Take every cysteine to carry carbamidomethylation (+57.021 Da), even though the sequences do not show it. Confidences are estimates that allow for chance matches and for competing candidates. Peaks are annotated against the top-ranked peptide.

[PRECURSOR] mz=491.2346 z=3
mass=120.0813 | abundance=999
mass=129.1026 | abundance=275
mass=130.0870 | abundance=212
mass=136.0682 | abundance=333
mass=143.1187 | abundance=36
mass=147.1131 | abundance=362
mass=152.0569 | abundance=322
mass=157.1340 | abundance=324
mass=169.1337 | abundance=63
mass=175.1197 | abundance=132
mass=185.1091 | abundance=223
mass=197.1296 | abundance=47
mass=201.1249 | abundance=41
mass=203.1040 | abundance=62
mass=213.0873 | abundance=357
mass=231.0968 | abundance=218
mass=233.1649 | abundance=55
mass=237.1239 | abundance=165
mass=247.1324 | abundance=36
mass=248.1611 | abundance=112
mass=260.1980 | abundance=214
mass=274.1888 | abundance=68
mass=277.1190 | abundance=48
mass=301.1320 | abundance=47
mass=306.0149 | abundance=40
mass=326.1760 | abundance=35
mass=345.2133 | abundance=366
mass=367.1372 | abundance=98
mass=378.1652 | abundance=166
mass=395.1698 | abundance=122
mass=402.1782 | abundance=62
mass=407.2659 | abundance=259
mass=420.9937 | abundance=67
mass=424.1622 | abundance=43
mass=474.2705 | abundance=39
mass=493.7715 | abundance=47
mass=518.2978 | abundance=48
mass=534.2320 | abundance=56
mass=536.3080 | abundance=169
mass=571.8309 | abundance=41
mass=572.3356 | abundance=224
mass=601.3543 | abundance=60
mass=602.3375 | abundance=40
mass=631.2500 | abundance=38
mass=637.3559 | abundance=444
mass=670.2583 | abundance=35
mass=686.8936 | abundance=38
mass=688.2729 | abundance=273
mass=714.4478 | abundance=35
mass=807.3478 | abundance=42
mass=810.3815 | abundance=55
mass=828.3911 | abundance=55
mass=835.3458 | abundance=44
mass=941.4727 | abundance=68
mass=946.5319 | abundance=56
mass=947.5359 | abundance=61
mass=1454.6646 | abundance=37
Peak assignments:
147.1131 → y(1)+ +K
260.1980 → y(2)+ +L
407.2659 → y(3)+ +F
536.3080 → y(4)+ +E
637.3559 → y(5)+ +T
402.1782 → b(3)+ +TYH
631.2500 → b(6)+ +GGD
688.2729 → b(7)+ +G
835.3458 → b(8)+ +F
129.1026 → y(1)-H2O+
130.0870 → y(1)-NH3+
518.2978 → y(4)-H2O+
670.2583 → b(7)-H2O+
237.1239 → a(2)+
807.3478 → a(8)+
203.1040 → int. TE-CO
213.0873 → int. TE-H2O
231.0968 → int. TE
277.1190 → int. EF
301.1320 → int. YH
367.1372 → int. HGGD
378.1652 → int. FTE
120.0813 → immonium F
Matches:
* TYHGGDGFTEFLK | 99%
Modifications: none; Chemical formula: C68H94N16O21; Explained intensity: 58%; Bond coverage: 8 of 12; Protein: D-isomer specific 2-hydroxyacid dehydrogenase family protein (BruAb1_0005, Q57G06); Taxon: Brucella abortus; Order not shown by the fragments: T1-H3, G4-D6

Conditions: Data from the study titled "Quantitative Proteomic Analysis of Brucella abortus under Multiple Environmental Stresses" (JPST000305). Biological source: Brucella abortus. Sample details: strain: 104-M; material: cells. The protein sample was treated with trypsin for digestion. Mass spectrometer: Q Exactive.